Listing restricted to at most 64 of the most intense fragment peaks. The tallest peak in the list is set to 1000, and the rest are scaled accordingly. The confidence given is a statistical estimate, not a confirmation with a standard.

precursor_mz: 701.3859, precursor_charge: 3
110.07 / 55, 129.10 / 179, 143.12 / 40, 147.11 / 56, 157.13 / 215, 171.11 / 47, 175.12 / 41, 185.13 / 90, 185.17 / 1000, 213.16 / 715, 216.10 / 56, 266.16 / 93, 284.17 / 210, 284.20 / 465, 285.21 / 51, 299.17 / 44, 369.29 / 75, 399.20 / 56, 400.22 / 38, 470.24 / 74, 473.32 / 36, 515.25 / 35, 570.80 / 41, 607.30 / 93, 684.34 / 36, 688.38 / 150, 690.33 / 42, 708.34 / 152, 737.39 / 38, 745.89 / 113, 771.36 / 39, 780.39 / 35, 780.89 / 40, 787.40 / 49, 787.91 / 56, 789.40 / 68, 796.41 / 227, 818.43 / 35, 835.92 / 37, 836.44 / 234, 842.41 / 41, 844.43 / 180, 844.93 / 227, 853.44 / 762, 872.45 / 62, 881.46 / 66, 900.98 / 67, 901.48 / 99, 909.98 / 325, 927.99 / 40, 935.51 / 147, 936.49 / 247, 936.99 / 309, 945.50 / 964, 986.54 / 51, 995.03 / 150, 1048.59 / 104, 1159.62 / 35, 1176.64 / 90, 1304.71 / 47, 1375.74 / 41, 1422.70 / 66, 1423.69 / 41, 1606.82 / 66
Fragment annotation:
  110.07 Imm-H
  129.10 y1-H2O
  143.12 int(VA-CO)
  147.11 y1
  157.13 int(AI-CO)
  171.11 int(VA)
  185.13 int(AI)
  185.17 a2
  213.16 b2
  216.10 int(NT)
  266.16 y2-H2O
  284.17 y2
  284.20 b3
  299.17 int(AIN)
  399.20 y3
  470.24 y4
  607.30 y5
  688.38 y12^2+
  690.33 y6-H2O
  708.34 y6
  737.39 y13-NH3^2+
  745.89 y13^2+
  787.40 y14-H2O^2+
  787.91 y14-NH3^2+
  796.41 y14^2+
  818.43 y7-H2O
  836.44 y7
  844.43 y15-H2O^2+
  844.93 y15-NH3^2+
  853.44 y15^2+
  900.98 b17-H2O^2+
  901.48 b17-NH3^2+
  909.98 b17^2+
  935.51 y8
  936.49 y17-H2O^2+
  936.99 y17-NH3^2+
  945.50 y17^2+
  995.03 y18^2+
  1048.59 y9
  1159.62 y10-NH3
  1176.64 y10
  1304.71 y11
  1375.74 y12
Match: IVAINTDAQQLVKTHADHK, probability 0.99
Calculated monoisotopic mass: 2101.1280 Da
Mass error: +3.7 ppm
Bond coverage: 18 of 18
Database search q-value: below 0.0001
From protein: Cell division protein FtsZ (ftsZ, Q6LXB6)
Residues: 64-82
Protein's organism: Methanococcus maripaludis
Order not shown by the fragments: none

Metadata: Organisms in this study: Nitratidesulfovibrio vulgaris str. Hildenborough and Methanococcus maripaludis S2. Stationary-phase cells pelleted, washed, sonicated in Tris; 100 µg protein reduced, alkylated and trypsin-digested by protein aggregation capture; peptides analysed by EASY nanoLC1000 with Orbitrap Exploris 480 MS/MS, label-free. Recorded for this sample: treatment: monoculture; material: whole cells; medium: CCMA medium, anaerobic, 37 °C; time: stationary phase. The sample was digested using trypsin. Peptides were fragmented with HCD and the spectra were recorded on Orbitrap Exploris 480.